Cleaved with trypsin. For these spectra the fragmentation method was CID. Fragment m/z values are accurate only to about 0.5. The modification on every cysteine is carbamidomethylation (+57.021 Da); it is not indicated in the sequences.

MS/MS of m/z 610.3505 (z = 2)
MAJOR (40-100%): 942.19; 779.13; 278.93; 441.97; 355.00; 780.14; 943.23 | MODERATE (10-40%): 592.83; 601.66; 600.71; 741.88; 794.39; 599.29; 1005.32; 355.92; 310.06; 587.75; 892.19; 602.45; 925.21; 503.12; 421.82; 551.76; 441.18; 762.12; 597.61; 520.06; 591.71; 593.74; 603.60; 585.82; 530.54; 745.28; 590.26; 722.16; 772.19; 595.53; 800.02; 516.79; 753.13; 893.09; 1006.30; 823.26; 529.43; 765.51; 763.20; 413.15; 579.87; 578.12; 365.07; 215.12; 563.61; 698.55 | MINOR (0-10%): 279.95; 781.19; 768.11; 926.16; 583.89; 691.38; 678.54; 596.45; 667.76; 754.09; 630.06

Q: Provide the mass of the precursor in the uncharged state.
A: Subtract 1.00728 from the m/z and multiply the result by 2: 1218.686 Da.

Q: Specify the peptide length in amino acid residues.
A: Residue count: 11.

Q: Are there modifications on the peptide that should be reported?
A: No reportable modification.

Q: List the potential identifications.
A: ITLIGEEVFAK
Match confidence: high

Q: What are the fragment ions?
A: {"b3-H2O": 310.06, "y3": 365.07, "a4": 413.15, "b4": 441.18, "y9++": 503.12, "y5": 592.83, "y5 iso1": 593.74, "y6": 722.16, "y7-NH3": 762.12, "y7": 779.13, "y7 iso1": 780.14, "y8": 892.19, "y8 iso1": 893.09, "y9": 1005.32, "y9 iso1": 1006.30}